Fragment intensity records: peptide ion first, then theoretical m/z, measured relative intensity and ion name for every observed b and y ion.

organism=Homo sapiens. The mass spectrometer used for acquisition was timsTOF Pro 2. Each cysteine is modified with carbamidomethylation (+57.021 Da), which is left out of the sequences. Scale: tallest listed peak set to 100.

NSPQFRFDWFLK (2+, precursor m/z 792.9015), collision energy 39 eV
260.197 100 y2
407.265 65 y3
593.345 96 y4
992.458 47 b8
1011.541 92 y7
1158.609 27 y8
1178.538 45 b9
1325.606 78 b10
1383.721 22 y10
1438.690 51 b11

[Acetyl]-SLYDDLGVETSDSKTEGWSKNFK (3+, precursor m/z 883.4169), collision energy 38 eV
243.134 30 b2
294.181 31 y2
406.197 40 b3
408.224 17 y3
521.224 21 b4
536.319 23 y4
548.775 41 y9^2+
623.351 10 y5
636.251 69 b5
656.338 63 y11^2+
749.335 49 b6
806.357 81 b7
807.892 60 y14^2+
809.430 8 y6
866.452 19 y7
872.413 100 y15^2+
905.425 18 b8
921.947 9 y16^2+
950.458 66 y17^2+
1007.000 86 y18^2+
1013.450 20 b18^2+
1056.966 27 b19^2+
1064.513 40 y19^2+
1096.542 17 y9
1122.027 60 y20^2+
1203.558 65 y21^2+
1426.696 19 y12
1513.728 19 y13

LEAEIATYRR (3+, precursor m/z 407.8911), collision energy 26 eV
243.134 11 b2
314.171 55 b3
390.230 58 y6^2+
443.214 45 b4
454.751 30 y7^2+
490.270 100 y8^2+
494.283 47 y3
524.277 26 b9^2+
554.791 57 y9^2+
595.331 87 y4
666.368 28 y5
779.452 12 y6
908.495 15 y7

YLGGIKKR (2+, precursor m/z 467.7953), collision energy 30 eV
391.198 6 b4
431.309 36 y3
504.282 15 b5
544.393 22 y4
601.414 5 y5
658.436 100 y6
771.520 35 y7

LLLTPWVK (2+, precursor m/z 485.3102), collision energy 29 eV
246.181 37 y2
432.261 44 y3
441.307 8 b4
529.313 100 y4
630.361 57 y5
743.445 92 y6
856.529 7 y7